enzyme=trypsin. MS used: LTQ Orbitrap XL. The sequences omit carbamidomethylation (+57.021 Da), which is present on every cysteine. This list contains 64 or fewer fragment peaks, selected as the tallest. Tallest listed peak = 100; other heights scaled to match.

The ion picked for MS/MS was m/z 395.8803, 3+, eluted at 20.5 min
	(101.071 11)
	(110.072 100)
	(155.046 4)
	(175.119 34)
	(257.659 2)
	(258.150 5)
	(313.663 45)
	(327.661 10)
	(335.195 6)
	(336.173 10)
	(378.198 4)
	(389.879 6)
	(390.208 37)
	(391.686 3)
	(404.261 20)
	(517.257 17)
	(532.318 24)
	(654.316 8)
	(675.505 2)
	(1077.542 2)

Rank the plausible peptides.
  MRTQHQTKR (99%)

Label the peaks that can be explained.
m/z 101.071: imm(Q)
m/z 110.072: imm(H)
m/z 175.119: y1
m/z 257.659: y4-H2O^2+
m/z 258.150: y4-NH3^2+
m/z 327.661: b5^2+
m/z 335.195: y5^2+
m/z 389.879: p-H2O^3+
m/z 390.208: p-NH3^3+
m/z 391.686: b6^2+
m/z 404.261: y3
m/z 517.257: b4
m/z 532.318: y4
m/z 654.316: b5

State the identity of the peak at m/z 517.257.
The ion b4 accounts for m/z 517.257: the first 4 residues (MRTQ), charge 1+.